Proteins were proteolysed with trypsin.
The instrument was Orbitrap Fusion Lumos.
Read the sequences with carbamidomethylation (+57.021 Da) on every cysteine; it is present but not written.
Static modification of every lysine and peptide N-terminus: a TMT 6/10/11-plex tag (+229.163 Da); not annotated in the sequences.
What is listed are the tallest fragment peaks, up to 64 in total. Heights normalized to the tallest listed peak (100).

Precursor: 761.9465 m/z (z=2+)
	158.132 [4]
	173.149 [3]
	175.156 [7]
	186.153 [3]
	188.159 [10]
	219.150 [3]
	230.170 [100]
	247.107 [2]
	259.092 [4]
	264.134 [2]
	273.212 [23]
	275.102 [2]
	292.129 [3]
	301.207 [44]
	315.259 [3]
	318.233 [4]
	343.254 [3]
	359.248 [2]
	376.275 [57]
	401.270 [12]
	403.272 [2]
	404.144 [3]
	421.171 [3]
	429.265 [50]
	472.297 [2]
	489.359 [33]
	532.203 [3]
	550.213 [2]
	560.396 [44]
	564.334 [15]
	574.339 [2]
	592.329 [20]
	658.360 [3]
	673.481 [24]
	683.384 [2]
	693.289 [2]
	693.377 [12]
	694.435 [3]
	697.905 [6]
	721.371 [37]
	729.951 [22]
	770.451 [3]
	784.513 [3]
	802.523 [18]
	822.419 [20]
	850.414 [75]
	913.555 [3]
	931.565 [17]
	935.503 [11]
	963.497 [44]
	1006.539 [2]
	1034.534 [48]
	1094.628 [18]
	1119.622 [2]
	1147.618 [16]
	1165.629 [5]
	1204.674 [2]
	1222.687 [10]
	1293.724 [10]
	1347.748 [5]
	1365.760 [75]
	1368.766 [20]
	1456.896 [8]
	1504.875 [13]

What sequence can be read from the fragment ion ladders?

The precursor ion (m/z 761.9465, charge 2+) has a neutral mass of 1521.878 Da.

Reading from the C-terminal end, the y series starts at water plus a proton (19.018):
y1 376.275: +357.257 = K(+229.16)
y2 489.359: +113.084 = L/I
y3 560.396: +71.037 = A
y4 673.481: +113.085 = L/I
y5 802.523: +129.042 = E
y6 931.565: +129.042 = E
y7 1094.628: +163.063 = Y
y8 1222.687: +128.059 = Q
The whole peptide (MH+) lies 300.20 above the last y ion, matching A with the terminal +229.16

Reading from the N-terminal end, the b series starts at a proton (1.007):
b1 301.207: +300.200 = A with the terminal +229.16
b2 429.265: +128.058 = Q
b3 592.329: +163.064 = Y
b4 721.371: +129.042 = E
b5 850.414: +129.043 = E
b6 963.497: +113.083 = L/I
b7 1034.534: +71.037 = A
b8 1147.618: +113.084 = L/I
Mass difference, last b ion to MH+ minus H2O: 357.26 = K(+229.16)

AQYEEIALK matches; calculated mass 1521.881 Da. The steps do not tell L from I, so the letters chosen there are not shown by the ladders.

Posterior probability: 0.99
Matched peaks:
* 230.170 = tag ion
* 850.414 = b5
* 376.275 = y1
* 429.265 = b2
* 1034.534 = b7
* 963.497 = b6
* 301.207 = b1
* 560.396 = y3
* 721.371 = b4
* 489.359 = y2
* 673.481 = y4
* 273.212 = a1
* 592.329 = b3
* 822.419 = a5
* 802.523 = y5
* 1094.628 = y7
* 931.565 = y6
* 1147.618 = b8
* 564.334 = a3
* 401.270 = a2
* 693.377 = a4
* 935.503 = a6
* 1222.687 = y8
* 259.092 = internal EE
* 913.555 = y6-H2O
* 421.171 = internal QYE
* 784.513 = y5-H2O
* 292.129 = internal QY
* 1204.674 = y8-H2O
* 550.213 = internal QYEE
* 1006.539 = a7
* 1119.622 = a8
* 359.248 = y1-NH3
* 264.134 = internal QY-CO